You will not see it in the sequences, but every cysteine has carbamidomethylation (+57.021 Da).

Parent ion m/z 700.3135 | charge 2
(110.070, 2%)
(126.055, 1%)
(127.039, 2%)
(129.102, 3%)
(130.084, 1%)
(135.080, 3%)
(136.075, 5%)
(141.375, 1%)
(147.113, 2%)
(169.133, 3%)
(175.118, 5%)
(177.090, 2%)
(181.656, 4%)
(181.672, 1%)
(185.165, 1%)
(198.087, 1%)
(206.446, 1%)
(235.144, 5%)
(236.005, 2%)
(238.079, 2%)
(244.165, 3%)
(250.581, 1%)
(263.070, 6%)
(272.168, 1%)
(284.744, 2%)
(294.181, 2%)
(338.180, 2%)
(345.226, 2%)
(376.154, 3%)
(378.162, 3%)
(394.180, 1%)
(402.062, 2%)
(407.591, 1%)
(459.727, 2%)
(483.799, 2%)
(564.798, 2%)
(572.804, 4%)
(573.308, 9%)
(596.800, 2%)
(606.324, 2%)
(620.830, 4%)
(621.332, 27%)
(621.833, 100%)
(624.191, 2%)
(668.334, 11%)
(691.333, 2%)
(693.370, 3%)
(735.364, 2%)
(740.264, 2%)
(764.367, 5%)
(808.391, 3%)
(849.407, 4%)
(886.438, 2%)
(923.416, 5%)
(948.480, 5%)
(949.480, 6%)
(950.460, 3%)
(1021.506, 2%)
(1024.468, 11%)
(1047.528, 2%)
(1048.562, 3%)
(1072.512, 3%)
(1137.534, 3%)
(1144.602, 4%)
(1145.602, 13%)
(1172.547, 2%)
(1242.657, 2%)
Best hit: M(ox)DLTDDSW(kyn)AAVR
Conf.: weak, 40%
Close rivals: anything else, weak, 60%
Observed mass: 1398.612 Da
Assigned peaks:
1024.468: y(9)
263.070: b(2)
175.118: y(1)
923.416: y(8)
1137.534: y(10)
693.370: y(6)
808.391: y(7)
376.154: b(3)
338.180: y(6)-H2O(2+)
345.226: y(3)

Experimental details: Species of origin: Mycobacterium tuberculosis H37Rv. The sample was digested using trypsin. Instrument | Orbitrap Eclipse.